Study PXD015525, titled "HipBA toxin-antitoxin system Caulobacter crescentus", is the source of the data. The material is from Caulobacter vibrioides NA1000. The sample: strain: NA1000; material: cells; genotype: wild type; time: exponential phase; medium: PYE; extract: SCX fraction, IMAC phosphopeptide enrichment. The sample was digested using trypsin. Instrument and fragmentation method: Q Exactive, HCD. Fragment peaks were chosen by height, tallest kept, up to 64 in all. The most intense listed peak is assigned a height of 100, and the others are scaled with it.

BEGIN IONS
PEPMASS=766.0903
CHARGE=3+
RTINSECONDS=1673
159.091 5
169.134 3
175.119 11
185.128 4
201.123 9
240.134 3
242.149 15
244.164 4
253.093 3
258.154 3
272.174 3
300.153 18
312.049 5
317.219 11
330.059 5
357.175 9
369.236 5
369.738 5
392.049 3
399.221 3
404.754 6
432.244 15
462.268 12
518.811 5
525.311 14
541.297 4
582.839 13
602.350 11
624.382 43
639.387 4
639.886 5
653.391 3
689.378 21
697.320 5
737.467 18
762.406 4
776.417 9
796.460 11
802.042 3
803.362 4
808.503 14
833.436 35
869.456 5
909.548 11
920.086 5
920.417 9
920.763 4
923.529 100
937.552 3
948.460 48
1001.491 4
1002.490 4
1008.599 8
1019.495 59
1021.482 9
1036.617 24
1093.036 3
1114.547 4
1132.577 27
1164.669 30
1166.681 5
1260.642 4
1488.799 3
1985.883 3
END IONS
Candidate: RTPGLVLADIQLADGSSGIDAVK (prob. 0.99)
Modified residues: none; Elemental formula: C99H170N28O34; Theoretical neutral mass: 2295.2434 Da; Explained intensity: 78%; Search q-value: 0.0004; Protein's organism: Caulobacter vibrioides; Measured neutral mass: 2295.249 Da; Residues whose order the peaks leave open: R1-T2, P3-L5, G18-I19, A21-K23
Peaks accounted for: y3 317.219, y4 432.244, y6 602.350, y7 689.378, y8 776.417, y9 833.436, y10 948.460, y11 1019.495, y12 1132.577, y13 1260.642, b2 258.154, b5 525.311, b6 624.382, b7 737.467, b7++ 369.236, b8 808.503, b8++ 404.754, b9 923.529, b9++ 462.268, b10 1036.617, b10++ 518.811, b11 1164.669, b11++ 582.839, b12++ 639.387, y11-H2O 1001.491, int. LA 185.128, int. IQ 242.149, int. LAD 300.153, int. DIQ 357.175, int. VLAD 399.221, b12++ iso1 639.886, y11-H2O iso1 1002.490